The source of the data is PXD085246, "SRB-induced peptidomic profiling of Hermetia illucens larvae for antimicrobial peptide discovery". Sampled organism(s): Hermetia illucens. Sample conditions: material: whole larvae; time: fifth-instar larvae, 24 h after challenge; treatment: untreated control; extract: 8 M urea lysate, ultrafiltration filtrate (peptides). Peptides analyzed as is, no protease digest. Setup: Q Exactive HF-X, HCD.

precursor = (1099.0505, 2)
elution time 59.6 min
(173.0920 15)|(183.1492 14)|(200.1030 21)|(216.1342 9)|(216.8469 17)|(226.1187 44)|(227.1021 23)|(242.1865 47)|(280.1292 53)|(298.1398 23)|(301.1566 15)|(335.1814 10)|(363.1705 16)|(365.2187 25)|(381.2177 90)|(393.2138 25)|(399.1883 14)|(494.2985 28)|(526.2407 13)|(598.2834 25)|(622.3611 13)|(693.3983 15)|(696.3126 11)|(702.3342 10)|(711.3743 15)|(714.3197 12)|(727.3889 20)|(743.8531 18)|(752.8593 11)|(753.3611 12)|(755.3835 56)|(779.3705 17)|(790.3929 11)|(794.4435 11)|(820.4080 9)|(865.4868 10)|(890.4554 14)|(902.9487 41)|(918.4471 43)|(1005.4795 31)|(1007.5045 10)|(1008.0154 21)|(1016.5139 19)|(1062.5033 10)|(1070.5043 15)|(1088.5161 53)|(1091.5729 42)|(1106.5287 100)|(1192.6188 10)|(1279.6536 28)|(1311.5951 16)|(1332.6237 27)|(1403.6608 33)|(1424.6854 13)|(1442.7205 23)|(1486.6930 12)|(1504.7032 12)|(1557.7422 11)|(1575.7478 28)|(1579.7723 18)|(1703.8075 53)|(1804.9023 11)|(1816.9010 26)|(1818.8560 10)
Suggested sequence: (-17.03)-QAPLPQHYSTPEATAQIKSF
Chance of being right: 0.99
Calculated mass: 2196.0851 Da | Precursor error: +0.6 ppm | Matched intensity: 89% | Bonds covered: 15 of 19 | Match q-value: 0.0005 | From protein: Pupal cuticle protein Edg-78E (HERILL_LOCUS13173, A0A7R8V0Q3) | Protein positions: 17-36 | Taxon: Hermetia illucens | Precursor neutral mass: 2196.086 Da | Stretches of unproven order: Q1-A2, P5-Q6, P11-E12, K18-S19
Fragment matches: 381.2177 = y3; 494.2985 = y4; 622.3611 = y5; 693.3983 = y6; 794.4435 = y7; 865.4868 = y8; 1091.5729 = y10; 1192.6188 = y11; 1279.6536 = y12; 1442.7205 = y13; 1579.7723 = y14; 790.3929 = y14^2+; 1804.9023 = y16; 902.9487 = y16^2+; 1008.0154 = y18^2+; 280.1292 = b3; 393.2138 = b4; 755.3835 = b7; 918.4471 = b8; 1005.4795 = b9; 1106.5287 = b10; 1332.6237 = b12; 1403.6608 = b13; 702.3342 = b13^2+; 1504.7032 = b14; 752.8593 = b14^2+; 1575.7478 = b15; 1703.8075 = b16; 1816.9010 = b17; 1016.5139 = b19^2+; 1088.5161 = b10-H2O; 1486.6930 = b14-H2O; 743.8531 = b14-H2O^2+; 1557.7422 = b15-H2O; 779.3705 = b15-H2O^2+; 1007.5045 = b19-H2O^2+; 365.2187 = a4; 727.3889 = a7; 890.4554 = a8; 173.0920 = int AT; 200.1030 = int AQ; 216.1342 = int KS; 226.1187 = int PQ; 227.1021 = int PE; 242.1865 = int IK; 298.1398 = int PEA; 399.1883 = int TPEA; 526.2407 = int PQHY; 598.2834 = int PEATAQ; 714.3197 = int PQHYST; 753.3611 = b14^2+ 13C